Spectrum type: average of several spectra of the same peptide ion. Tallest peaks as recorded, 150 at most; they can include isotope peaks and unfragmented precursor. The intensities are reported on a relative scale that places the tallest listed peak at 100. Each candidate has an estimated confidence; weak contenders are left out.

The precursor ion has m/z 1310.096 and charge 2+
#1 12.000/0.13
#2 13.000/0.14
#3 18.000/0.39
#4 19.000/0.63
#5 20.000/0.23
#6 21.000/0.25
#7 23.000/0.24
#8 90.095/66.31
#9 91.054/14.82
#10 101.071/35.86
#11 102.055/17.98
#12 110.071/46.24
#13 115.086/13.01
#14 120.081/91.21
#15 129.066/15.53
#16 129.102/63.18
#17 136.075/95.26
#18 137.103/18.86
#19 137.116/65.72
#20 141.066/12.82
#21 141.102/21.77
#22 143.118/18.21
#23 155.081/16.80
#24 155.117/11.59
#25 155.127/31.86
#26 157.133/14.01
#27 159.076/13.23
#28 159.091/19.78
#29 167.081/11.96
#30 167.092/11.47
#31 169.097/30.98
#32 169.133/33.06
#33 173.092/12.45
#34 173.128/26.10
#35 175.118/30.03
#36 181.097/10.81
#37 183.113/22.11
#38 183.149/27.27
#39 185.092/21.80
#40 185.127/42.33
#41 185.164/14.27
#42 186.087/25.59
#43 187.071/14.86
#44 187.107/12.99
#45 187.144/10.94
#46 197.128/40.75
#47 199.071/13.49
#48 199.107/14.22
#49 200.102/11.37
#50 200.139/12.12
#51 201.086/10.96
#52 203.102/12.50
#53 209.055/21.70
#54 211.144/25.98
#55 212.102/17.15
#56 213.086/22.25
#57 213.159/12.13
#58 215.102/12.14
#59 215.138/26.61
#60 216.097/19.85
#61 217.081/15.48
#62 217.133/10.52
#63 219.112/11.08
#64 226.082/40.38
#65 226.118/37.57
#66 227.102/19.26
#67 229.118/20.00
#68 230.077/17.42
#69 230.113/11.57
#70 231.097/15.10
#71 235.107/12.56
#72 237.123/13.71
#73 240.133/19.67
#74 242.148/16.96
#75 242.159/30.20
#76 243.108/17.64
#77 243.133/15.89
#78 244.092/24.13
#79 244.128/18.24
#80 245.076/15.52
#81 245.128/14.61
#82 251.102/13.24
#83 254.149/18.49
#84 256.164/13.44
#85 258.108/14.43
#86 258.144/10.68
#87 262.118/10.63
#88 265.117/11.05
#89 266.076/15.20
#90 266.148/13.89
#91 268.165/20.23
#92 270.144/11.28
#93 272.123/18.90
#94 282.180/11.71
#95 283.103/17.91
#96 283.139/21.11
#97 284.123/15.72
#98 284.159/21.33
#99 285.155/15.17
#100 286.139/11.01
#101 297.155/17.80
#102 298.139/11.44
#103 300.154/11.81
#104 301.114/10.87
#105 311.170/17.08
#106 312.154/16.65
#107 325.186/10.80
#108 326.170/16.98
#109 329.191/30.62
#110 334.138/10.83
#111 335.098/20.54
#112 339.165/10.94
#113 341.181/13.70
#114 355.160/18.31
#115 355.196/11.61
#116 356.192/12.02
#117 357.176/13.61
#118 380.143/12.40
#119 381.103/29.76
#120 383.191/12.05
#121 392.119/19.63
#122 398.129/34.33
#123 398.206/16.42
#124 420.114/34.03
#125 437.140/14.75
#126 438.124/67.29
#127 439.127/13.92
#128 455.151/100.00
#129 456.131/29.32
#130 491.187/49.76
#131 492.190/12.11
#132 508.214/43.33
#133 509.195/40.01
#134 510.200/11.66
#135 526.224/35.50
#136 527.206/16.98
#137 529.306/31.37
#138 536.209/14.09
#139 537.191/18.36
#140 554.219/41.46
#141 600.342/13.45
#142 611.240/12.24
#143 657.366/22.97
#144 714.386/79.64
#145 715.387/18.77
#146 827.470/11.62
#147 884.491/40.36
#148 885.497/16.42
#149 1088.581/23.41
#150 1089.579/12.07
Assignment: QNGDGVGGSITYDYEGFGIGGAISSSK(-17.03)
Assignment confidence: 60%
Assigned peaks: 455.151 b5-NH3+, 136.075 immonium Y, 120.081 immonium F, 554.219 b6-NH3+, 226.082 b2-NH3+, 101.071 a1+, 398.129 b4-NH3+, 102.055 immonium E, 283.103 b3-NH3+, 243.108 b2+, 199.107 y2-H2O+, 611.240 b7-NH3+, 286.139 y3-H2O+

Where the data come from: The sample is from Escherichia coli. Precursor fragmentation: HCD.